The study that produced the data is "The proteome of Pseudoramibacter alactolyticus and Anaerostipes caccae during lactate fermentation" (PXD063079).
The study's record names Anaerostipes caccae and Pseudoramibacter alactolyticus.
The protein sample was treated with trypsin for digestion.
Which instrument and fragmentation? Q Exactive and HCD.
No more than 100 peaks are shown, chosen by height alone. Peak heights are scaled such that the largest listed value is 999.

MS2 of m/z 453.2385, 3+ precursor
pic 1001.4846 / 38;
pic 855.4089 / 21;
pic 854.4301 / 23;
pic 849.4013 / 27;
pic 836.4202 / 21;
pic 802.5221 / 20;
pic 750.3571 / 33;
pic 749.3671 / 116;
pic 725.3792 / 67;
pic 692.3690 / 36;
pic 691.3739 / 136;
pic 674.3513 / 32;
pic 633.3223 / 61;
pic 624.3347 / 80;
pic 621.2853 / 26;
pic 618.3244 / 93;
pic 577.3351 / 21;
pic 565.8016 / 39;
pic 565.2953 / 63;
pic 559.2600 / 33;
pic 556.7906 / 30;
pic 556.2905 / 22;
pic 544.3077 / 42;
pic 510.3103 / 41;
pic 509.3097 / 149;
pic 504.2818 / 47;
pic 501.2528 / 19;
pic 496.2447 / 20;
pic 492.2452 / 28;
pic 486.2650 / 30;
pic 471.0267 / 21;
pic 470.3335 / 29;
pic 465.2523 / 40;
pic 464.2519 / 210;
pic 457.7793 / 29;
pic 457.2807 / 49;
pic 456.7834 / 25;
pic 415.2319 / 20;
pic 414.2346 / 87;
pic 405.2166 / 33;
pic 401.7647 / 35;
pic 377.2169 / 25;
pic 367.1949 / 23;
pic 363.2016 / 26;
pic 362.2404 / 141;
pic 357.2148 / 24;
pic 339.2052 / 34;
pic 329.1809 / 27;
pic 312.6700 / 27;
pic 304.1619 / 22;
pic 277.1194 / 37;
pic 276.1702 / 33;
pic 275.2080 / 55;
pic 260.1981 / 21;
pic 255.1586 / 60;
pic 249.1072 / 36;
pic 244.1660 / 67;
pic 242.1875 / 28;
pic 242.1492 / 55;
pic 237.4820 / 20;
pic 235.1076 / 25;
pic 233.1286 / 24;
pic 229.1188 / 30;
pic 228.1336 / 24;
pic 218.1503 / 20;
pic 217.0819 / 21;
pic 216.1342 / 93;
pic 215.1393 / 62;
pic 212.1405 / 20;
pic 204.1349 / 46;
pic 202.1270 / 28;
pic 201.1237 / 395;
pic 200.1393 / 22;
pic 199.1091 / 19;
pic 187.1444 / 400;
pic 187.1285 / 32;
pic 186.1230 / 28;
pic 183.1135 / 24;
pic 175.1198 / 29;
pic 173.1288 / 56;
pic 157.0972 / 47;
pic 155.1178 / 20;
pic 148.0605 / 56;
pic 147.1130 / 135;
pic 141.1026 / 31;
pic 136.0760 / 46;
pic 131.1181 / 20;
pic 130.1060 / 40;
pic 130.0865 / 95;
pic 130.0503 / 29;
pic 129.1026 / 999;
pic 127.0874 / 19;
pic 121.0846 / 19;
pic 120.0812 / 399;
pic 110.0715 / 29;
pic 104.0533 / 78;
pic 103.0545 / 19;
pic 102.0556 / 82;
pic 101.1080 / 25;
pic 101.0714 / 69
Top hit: DLKFETDFSKK
Confidence in the match: 0.99
Formula: C62H96N14O20 | Species: Anaerostipes caccae
Identified fragments: 129.1026 (y1-H2O), 120.0812 (imm F), 201.1237 (a2), 509.3097 (y4), 362.2404 (y3), 147.1130 (y1), 130.0865 (y1-NH3), 102.0556 (imm E), 624.3347 (y5), 725.3792 (y6), 565.2953 (y9++), 633.3223 (b5), 255.1586 (y4++), 275.2080 (y2), 504.2818 (b4), 510.3103 (y4 iso1), 130.1060 (y1-H2O iso1), 565.8016 (y9++ iso1), 1001.4846 (y8), 339.2052 (b3-H2O), 405.2166 (internal KFE), 229.1188 (b2), 556.7906 (y9-NH3++), 486.2650 (b4-H2O), 492.2452 (y8-H2O++), 202.1270 (a2 iso1), 312.6700 (y5++), 849.4013 (b7), 363.2016 (y6++), 101.1080 (imm K), 357.2148 (b3), 854.4301 (y7), 304.1619 (y5-NH3++), 556.2905 (y9-H2O++), 836.4202 (y7-H2O), 501.2528 (y8++), 121.0846 (imm F iso1)
Likely co-fragmented peptide: TINLPYGK [z=2] - 204.1349 (y2), 215.1393 (b2), 329.1809 (b3), 464.2519 (y4), 577.3351 (y5), 691.3739 (y6)